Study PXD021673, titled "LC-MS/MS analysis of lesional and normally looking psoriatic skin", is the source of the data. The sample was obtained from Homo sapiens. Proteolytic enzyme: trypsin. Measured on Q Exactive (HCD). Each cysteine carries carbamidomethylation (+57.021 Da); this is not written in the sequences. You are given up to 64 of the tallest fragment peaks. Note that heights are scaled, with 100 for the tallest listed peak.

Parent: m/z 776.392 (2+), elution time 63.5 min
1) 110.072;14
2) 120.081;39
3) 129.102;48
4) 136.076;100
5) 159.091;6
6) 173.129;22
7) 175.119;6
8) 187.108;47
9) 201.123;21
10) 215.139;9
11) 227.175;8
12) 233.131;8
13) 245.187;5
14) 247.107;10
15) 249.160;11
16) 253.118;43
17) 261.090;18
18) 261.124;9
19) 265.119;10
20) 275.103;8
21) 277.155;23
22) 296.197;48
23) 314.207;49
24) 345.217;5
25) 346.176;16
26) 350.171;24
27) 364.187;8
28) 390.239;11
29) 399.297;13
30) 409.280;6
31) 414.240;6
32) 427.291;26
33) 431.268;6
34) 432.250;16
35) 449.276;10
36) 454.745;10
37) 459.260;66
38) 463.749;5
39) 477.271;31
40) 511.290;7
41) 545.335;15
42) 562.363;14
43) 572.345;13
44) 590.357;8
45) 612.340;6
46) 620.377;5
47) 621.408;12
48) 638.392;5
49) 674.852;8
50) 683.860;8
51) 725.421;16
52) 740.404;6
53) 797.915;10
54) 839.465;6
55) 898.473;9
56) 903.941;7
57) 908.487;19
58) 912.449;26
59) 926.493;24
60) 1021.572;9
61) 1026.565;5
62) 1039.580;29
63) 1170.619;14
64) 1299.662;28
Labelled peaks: {"253.118": "y2", "612.340": "b6", "725.421": "b7", "839.465": "b9", "926.493": "b10", "463.749": "b10²⁺", "1039.580": "b11", "1170.619": "b12", "1299.662": "b13", "908.487": "b10-H2O", "454.745": "b10-H2O²⁺", "1021.572": "b11-H2O", "511.290": "b11-H2O²⁺", "136.076": "imm. Y"}
Proposed peptides:
* SGEKPLLGGSLMEYA (99%)
PTMs: none
Intensity explained: 28%
Bond coverage: 7 of 14
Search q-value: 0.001
Species: Homo sapiens
Precursor neutral mass: 1550.769 Da
Specificity: one end was not made by the enzyme
Residues whose order the peaks leave open: S1-L6, Y14-A15